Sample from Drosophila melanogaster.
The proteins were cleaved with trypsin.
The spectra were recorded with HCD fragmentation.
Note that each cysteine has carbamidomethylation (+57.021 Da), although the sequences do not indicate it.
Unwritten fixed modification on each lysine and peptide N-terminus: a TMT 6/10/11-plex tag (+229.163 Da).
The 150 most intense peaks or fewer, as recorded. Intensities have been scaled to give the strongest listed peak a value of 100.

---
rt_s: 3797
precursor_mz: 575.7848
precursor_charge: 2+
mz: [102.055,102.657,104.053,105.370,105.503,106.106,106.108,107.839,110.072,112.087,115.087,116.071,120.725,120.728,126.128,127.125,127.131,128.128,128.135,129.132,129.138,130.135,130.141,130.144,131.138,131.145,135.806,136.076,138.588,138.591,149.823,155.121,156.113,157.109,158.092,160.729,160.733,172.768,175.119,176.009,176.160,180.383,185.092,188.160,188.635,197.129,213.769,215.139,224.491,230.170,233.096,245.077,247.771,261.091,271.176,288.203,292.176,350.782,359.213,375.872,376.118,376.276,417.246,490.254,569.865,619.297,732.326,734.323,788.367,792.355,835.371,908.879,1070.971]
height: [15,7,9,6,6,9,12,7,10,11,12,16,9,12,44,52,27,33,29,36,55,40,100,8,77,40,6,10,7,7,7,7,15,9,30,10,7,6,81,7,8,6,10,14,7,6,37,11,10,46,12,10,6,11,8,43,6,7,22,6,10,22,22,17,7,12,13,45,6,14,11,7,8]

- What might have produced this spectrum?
  EMEDELR
Assignment confidence: very strong, 99%

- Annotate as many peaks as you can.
  130.141 -> reporter; 175.119 -> y1; 131.138 -> reporter; 129.138 -> reporter; 127.125 -> reporter; 230.170 -> tag ion; 734.323 -> b4; 126.128 -> reporter; 288.203 -> y2; 130.135 -> reporter; 131.145 -> reporter; 129.132 -> reporter; 128.128 -> reporter; 158.092 -> y1-NH3; 128.135 -> reporter; 127.131 -> reporter; 417.246 -> y3; 359.213 -> b1; 490.254 -> b2; 102.055 -> immonium E; 792.355 -> y6; 619.297 -> b3; 112.087 -> immonium R-NH3; 376.118 -> internal MED; 104.053 -> immonium M; 157.109 -> y1-H2O; 271.176 -> y2-NH3; 130.144 -> reporter

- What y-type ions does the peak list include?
  y1, y2, y3 and y6.